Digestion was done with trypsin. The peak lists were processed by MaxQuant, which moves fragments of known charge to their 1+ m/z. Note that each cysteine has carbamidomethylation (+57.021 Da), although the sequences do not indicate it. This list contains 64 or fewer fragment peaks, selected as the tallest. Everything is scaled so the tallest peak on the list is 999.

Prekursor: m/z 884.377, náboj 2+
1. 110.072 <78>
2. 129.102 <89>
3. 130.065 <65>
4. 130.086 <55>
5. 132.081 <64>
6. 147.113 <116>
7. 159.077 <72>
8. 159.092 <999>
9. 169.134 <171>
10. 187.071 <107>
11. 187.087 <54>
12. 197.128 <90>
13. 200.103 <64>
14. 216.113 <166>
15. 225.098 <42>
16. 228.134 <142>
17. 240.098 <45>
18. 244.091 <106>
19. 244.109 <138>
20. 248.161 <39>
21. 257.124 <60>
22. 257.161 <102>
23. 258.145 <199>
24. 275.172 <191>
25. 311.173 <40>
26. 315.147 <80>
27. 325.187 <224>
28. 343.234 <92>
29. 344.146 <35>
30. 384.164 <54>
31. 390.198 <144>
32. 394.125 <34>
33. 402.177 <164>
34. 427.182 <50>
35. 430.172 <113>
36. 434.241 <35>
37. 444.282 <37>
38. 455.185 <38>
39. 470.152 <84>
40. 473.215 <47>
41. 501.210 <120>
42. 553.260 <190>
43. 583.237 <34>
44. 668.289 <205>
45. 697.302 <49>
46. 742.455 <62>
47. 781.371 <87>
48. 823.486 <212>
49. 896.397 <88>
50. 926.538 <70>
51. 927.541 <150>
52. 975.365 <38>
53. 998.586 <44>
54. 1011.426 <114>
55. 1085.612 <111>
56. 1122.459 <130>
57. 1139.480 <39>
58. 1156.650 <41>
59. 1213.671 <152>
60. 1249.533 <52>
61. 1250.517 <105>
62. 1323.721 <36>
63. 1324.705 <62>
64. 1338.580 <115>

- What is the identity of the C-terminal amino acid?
  The residue is lysine (K).

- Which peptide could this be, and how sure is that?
  1) DAGWAQQDDIDYDQK, secure

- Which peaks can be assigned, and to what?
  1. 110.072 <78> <unknown>
2. 129.102 <89> <y1-18>
3. 130.065 <65> <unknown>
4. 130.086 <55> <y1-17>
5. 132.081 <64> <unknown>
6. 147.113 <116> <y1>
7. 159.077 <72> <a2>
8. 159.092 <999> <immonium W>
9. 169.134 <171> <unknown>
10. 187.071 <107> <b2>
11. 187.087 <54> <unknown>
12. 197.128 <90> <unknown>
13. 200.103 <64> <int AQ>
14. 216.113 <166> <int GW-28>
15. 225.098 <42> <unknown>
16. 228.134 <142> <unknown>
17. 240.098 <45> <unknown>
18. 244.091 <106> <b3>
19. 244.109 <138> <int GW>
20. 248.161 <39> <unknown>
21. 257.124 <60> <int QQ>
22. 257.161 <102> <y2-18>
23. 258.145 <199> <y2-17>
24. 275.172 <191> <y2>
25. 311.173 <40> <unknown>
26. 315.147 <80> <int AGW>
27. 325.187 <224> <unknown>
28. 343.234 <92> <unknown>
29. 344.146 <35> <int DDI>
30. 384.164 <54> <unknown>
31. 390.198 <144> <y3>
32. 394.125 <34> <int DYD>
33. 402.177 <164> <a4>
34. 427.182 <50> <unknown>
35. 430.172 <113> <b4>
36. 434.241 <35> <unknown>
37. 444.282 <37> <unknown>
38. 455.185 <38> <unknown>
39. 470.152 <84> <unknown>
40. 473.215 <47> <a5>
41. 501.210 <120> <b5>
42. 553.260 <190> <y4>
43. 583.237 <34> <unknown>
44. 668.289 <205> <y5>
45. 697.302 <49> <unknown>
46. 742.455 <62> <unknown>
47. 781.371 <87> <y6>
48. 823.486 <212> <unknown>
49. 896.397 <88> <y7>
50. 926.538 <70> <unknown>
51. 927.541 <150> <unknown>
52. 975.365 <38> <unknown>
53. 998.586 <44> <unknown>
54. 1011.426 <114> <y8>
55. 1085.612 <111> <unknown>
56. 1122.459 <130> <y9-17>
57. 1139.480 <39> <y9>
58. 1156.650 <41> <unknown>
59. 1213.671 <152> <unknown>
60. 1249.533 <52> <y10-18>
61. 1250.517 <105> <y10-17>
62. 1323.721 <36> <unknown>
63. 1324.705 <62> <unknown>
64. 1338.580 <115> <y11>

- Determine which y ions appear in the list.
  y1, y2, y3, y4, y5, y6, y7, y8, y9 and y11.

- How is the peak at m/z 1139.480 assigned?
  The peak at m/z 1139.480 is the ion y9, which here means the last 9 residues (QDDIDYDQK), charge 1+.

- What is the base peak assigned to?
  The peak at m/z 159.092 is immonium W: the immonium ion of tryptophan.